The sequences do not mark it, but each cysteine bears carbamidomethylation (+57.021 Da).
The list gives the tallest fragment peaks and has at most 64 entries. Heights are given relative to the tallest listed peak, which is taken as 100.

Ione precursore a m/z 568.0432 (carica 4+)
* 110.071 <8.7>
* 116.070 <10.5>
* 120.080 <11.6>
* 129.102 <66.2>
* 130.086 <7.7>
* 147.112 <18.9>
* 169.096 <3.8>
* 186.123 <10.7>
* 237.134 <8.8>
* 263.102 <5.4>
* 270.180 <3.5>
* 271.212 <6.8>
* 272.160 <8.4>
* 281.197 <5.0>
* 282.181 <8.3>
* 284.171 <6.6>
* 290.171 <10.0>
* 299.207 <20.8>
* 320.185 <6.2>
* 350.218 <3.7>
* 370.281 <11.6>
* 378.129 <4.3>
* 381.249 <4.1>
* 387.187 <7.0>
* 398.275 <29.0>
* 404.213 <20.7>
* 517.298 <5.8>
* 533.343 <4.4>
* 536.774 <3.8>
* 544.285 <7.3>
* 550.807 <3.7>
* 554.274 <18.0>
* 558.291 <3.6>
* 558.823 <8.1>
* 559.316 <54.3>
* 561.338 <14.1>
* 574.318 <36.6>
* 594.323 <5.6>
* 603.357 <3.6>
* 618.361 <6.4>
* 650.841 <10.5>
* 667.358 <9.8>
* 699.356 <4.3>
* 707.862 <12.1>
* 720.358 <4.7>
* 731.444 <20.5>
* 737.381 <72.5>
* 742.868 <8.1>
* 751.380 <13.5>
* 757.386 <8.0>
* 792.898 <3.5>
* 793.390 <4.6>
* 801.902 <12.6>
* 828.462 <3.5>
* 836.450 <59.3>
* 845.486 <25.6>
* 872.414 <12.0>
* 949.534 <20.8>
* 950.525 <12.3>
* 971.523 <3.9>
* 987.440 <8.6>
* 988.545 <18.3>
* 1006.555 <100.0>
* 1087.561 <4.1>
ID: VHLM(ox)GLTSNGGVHSSLEHLHK
ID confidence: confident, 99%
Molecular formula: C97H157N31O30S | Monoisotopic mass: 2268.1433 Da | Error: +0.2 ppm | Backbone bonds with an ion: 10 of 20 | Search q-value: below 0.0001 | Source protein: 2,3-bisphosphoglycerate-independent phosphoglycerate mutase (gpmI, A0A2D3NC18) | Location: 110-130 | Taxon: Prevotella intermedia | Measured neutral mass: 2268.144 Da | Order not shown by the fragments: V1-H2, M4-G5, G10-V12, H13-L19
Assigned peaks:
imm. H 110.071
y1-H2O+ 129.102
y1-NH3+ 130.086
y1+ 147.112
b2+ 237.134
y2+ 284.171
b3+ 350.218
y9++ 544.285
b5+ 554.274
b6-CH4SO+ 603.357
y12++ 650.841
b6+ 667.358
y13++ 707.862
y14-NH3++ 742.868
y14++ 751.380
y15-H2O++ 792.898
y15-NH3++ 793.390
y15++ 801.902
y9+ 1087.561
Probably co-isolated: FDDYGDFKK, charge 2, m/z 567.76; its peaks: b2+ 263.102, b3+ 378.129, y5+ 594.323, y6+ 757.386, y7+ 872.414, y8+ 987.440

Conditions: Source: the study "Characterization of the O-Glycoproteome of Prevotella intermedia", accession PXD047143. The sample was taken from Prevotella intermedia ATCC 25611 = DSM 20706. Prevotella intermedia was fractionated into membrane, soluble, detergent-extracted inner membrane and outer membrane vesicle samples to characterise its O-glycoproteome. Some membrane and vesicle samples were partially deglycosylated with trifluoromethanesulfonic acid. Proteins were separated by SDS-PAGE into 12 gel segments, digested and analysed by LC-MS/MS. Recorded for this sample: strain: ATCC 25611. Enzymatic digestion was performed using trypsin. Acquired on Orbitrap Fusion Lumos.